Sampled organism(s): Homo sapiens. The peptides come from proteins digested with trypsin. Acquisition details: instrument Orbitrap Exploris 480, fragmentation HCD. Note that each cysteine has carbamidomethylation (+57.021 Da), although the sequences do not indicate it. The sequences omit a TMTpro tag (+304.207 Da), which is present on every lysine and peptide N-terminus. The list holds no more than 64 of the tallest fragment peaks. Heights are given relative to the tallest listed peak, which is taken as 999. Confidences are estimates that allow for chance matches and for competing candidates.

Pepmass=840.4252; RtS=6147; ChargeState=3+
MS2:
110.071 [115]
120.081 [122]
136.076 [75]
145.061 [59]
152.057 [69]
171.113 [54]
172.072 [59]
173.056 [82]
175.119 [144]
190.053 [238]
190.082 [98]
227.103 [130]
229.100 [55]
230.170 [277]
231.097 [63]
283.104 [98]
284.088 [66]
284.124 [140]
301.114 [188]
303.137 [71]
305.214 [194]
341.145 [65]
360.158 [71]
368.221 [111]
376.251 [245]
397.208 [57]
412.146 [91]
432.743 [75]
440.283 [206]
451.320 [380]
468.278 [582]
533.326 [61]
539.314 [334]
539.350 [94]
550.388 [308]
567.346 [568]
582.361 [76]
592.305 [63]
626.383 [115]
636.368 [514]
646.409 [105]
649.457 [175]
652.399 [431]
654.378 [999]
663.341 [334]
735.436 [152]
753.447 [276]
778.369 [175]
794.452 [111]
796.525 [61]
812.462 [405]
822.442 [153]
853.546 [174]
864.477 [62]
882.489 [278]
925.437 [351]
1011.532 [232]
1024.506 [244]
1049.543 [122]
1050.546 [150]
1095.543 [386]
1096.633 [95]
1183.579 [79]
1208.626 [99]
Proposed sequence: AYLTEEN[Deamidated]GQIAVFDATNTTR - good
PTMs: deamidation on N7
Matched intensity: 37%
Backbone bonds with an ion: 15 of 19
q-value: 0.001
Source protein: 6-phosphofructo-2-kinase/fructose-2,6-bisphosphatase 2 (PFKFB2, O60825)
Protein positions: 115-134
Protein's organism: Homo sapiens
Neutral mass: 2518.254 Da
Residues whose order the peaks leave open: N7-G8, T16-T19
Matched peaks:
120.081 F immonium
136.076 Y immonium
175.119 y1
301.114 internal N[Deamidated]GQ
305.214 tag ion
376.251 b1
539.314 b2
592.305 y5
652.399 b3
663.341 y6
735.436 b4-H2O
753.447 b4
778.369 y7
864.477 b5-H2O
882.489 b5
925.437 y8
1011.532 b6
1024.506 y9
1095.543 y10
1183.579 b8
1208.626 y11